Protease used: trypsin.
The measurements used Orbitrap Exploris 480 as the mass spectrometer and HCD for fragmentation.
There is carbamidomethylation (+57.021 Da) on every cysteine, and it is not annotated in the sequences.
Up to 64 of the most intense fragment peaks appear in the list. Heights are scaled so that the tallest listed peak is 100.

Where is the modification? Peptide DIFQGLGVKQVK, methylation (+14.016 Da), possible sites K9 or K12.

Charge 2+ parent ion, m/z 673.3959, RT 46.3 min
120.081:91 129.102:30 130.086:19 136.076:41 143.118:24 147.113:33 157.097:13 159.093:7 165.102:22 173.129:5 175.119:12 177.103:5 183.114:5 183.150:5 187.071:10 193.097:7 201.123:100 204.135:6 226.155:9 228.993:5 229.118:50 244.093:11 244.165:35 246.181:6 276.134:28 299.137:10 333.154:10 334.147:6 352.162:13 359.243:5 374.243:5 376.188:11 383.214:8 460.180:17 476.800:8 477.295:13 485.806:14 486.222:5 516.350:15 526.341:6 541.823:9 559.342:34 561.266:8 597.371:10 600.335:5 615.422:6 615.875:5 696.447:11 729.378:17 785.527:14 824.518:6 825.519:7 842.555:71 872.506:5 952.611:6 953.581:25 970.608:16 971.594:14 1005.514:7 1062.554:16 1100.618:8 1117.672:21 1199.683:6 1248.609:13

The peptide is DIFQGLGVK(+14.02)QVK; the site is K9. Agreement with y1 at 147.113, y2 at 246.181 and b10 at 1100.618 is found for K9 but not for K12.

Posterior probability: 90%
Fragment ions: 147.113 -> y1 | 246.181 -> y2 | 374.243 -> y3 | 516.350 -> y4 | 615.422 -> y5 | 785.527 -> y7 | 842.555 -> y8 | 970.608 -> y9 | 485.806 -> y9++ | 1117.672 -> y10 | 559.342 -> y10++ | 615.875 -> y11++ | 229.118 -> b2 | 376.188 -> b3 | 561.266 -> b5 | 1100.618 -> b10 | 1199.683 -> b11 | 600.335 -> b11++ | 129.102 -> y1-H2O | 130.086 -> y1-NH3 | 825.519 -> y8-NH3 | 953.581 -> y9-NH3 | 477.295 -> y9-NH3++ | 201.123 -> a2 | 157.097 -> int(GV) | 276.134 -> int(FQ) | 333.154 -> int(FQG) | 120.081 -> imm F